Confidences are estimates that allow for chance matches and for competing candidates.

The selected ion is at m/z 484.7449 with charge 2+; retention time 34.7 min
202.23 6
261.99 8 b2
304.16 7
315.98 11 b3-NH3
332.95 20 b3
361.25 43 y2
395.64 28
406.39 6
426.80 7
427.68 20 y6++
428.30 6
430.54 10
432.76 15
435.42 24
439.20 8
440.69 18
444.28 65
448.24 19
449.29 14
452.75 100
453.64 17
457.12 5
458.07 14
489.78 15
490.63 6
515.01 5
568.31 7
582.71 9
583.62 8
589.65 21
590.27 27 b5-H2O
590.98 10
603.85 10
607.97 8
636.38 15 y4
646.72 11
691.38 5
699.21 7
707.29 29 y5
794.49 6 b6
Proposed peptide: NM[+15.9949]AFKWR [99%]
Elemental formula: C44H65N13O10S | Monoisotopic mass: 967.4698 Da | Backbone bonds with an ion: 5 of 6 | Organism: Mus musculus | Neutral mass: 967.475 Da | Order not fixed by the main ion series: F4-K5

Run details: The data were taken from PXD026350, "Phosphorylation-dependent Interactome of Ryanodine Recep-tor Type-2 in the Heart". The sample analysed here came from Mus musculus. Protein digestion was performed with trypsin. Mass spectrometer: LTQ Orbitrap Discovery. Fragmentation method: CID. Fragment m/z values are accurate only to about 0.5.